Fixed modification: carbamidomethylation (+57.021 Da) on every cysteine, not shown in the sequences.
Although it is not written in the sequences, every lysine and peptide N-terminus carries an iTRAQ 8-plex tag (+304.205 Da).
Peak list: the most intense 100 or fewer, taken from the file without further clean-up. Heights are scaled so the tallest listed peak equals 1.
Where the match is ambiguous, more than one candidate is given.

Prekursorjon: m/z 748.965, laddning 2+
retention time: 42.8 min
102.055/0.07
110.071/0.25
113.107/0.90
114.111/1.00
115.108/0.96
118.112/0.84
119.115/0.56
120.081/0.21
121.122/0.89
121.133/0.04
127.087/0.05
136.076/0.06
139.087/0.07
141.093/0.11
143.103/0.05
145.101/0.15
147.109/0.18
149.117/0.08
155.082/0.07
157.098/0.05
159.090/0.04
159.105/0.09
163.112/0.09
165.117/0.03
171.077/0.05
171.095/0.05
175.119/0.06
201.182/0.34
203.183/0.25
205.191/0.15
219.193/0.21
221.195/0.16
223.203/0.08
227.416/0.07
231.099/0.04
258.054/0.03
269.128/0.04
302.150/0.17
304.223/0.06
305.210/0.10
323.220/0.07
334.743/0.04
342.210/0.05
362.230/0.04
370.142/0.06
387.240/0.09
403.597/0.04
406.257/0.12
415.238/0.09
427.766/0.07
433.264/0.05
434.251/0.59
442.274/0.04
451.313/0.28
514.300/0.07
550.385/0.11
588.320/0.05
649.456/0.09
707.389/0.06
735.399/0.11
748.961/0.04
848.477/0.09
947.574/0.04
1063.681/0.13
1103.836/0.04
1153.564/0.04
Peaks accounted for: 451.313 = y1, 550.385 = y2, 649.456 = y3, 1063.681 = y7, 434.251 = b1, 588.320 = b3, 735.399 = b4, 848.477 = b5, 406.257 = a1, 748.961 = prec 2+, 302.150 = internal-PGF, 514.300 = internal-PGFIV, 102.055 = E immonium, 305.210 = cleaved tag, 113.107 = reporter, 114.111 = reporter, 115.108 = reporter, 118.112 = reporter, 119.115 = reporter, 121.122 = reporter
Top hit: EPGFIVVK (firm)
Modified residues: only the fixed ones | Elemental formula: C57[13C]14H117N15[15N]2O17 | Monoisotopic mass: 1495.9224 Da | Backbone bonds with an ion: 6 of 7 | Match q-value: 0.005 | Neutral mass: 1495.915 Da | Stretches of unproven order: P2-G3

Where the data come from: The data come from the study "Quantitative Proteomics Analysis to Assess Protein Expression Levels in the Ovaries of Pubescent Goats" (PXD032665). Sampled organism(s): Capra hircus. Sample details: strain: Anhui white goat; material: ovary; itraq mix: prepubertal and pubertal ovaries. Peptides were produced with trypsin as the protease. The spectra were recorded on Q Exactive HF.